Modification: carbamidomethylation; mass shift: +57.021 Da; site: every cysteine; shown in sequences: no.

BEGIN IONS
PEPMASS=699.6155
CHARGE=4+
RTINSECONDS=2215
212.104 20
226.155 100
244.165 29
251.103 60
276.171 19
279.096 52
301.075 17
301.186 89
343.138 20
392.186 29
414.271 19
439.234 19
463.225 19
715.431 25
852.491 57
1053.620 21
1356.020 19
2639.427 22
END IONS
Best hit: FKDYIAM[Oxidation]PKPNMYQSLHTTVIGPK
Reliability: tentative
Also possible: FKDYIAMPKPNM[Oxidation]YQSLHTTVIGPK [tentative]
Same sequence; the site is what is uncertain.
Source protein: GTP pyrophosphokinase (relA, O54408) | Protein positions: 296-319 | Protein's organism: Bacillus subtilis | Measured neutral mass: 2794.433 Da
Annotation for the first candidate: {"226.155": "y2-H2O", "244.165": "y2", "276.171": "b2", "301.186": "y3", "414.271": "y4", "715.431": "y7", "852.491": "y8"}

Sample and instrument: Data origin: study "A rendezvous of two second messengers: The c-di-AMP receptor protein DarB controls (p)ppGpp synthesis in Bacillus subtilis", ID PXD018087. The sample comes from Bacillus subtilis subsp. subtilis str. 168. Pull-down eluates separated by SDS-PAGE; gel bands in-gel trypsin digested, C18 StageTip cleanup; nano-RSLC on Acclaim PepMap C18 50 cm column; Q Exactive HF or LTQ Orbitrap Velos, data-dependent top10 HCD. Protease: trypsin. The fragmentation method was HCD.